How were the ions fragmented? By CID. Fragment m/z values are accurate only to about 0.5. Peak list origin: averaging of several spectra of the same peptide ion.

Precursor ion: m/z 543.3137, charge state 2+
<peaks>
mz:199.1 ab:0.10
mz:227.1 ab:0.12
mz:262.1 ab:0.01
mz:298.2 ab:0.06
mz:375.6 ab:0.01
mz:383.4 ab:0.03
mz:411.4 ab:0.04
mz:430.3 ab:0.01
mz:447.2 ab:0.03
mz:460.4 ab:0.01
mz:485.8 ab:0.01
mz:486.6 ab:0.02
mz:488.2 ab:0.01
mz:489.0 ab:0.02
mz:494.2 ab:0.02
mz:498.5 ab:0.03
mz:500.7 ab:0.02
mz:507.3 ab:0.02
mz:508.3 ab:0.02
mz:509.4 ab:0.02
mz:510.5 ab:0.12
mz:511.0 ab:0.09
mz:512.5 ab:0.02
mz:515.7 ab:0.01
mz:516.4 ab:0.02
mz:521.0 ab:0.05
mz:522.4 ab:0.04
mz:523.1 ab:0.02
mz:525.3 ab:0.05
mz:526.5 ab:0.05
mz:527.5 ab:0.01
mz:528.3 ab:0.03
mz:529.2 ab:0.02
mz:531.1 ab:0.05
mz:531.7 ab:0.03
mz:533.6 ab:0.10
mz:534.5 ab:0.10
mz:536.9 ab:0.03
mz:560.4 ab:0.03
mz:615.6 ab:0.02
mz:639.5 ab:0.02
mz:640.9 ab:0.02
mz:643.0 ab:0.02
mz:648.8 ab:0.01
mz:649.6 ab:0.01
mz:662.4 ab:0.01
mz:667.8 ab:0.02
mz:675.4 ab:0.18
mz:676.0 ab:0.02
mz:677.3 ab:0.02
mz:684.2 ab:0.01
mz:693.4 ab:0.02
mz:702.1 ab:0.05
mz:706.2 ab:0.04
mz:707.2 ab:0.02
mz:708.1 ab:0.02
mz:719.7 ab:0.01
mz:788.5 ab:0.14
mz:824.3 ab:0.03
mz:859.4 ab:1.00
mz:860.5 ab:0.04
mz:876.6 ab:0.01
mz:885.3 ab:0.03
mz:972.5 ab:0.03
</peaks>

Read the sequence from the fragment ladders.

The precursor at m/z 543.3137, charge 2+, has a neutral mass of 1084.613 Da.

y series | from C-terminus | start H2O + H+ (19.018):
y? 447.2: +428.2 = a stretch that the mass alone does not identify
y? 560.4: +113.2 = L/I
y? 675.4: +115.0 = D
y? 788.5: +113.1 = L/I
y? 859.4: +70.9 = A
y? 972.5: +113.1 = L/I
From: last y ion; to: whole peptide (MH+); difference: 113.1 = L/I

b-ion series, N-terminus onward, starting at 1.007 (a proton):
b2 227.1: +226.1 = a gap that may be E + P, or L/I + L/I (this step gives no order)
b3 298.2: +71.1 = A
b4 411.4: +113.2 = L/I
b6 639.5: +228.1 = a gap that may be D + L/I, or E + V, or M + P, or N + N (this step gives no order)
Last b ion to whole peptide (MH+, less water): 428.1 = a stretch that the mass alone does not identify

What the steps support is LLALDL{428.2}; they leave the rest open. L stands for leucine or isoleucine, which have the same mass.

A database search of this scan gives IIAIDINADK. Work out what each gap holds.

- NADK: calculated 428.202, observed 428.2
Calculated mass 1084.613 Da; observed 1084.613 Da.

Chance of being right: 0.99
What each peak is: 447.2 y4 | 560.4 y5 | 675.4 y6 | 788.5 y7 | 859.4 y8 | 972.5 y9 | 227.1 b2 | 298.2 b3 | 411.4 b4 | 639.5 b6 | 199.1 a2 | 383.4 a4 | 534.5 prec-H2O++ | 860.5 y8 M+1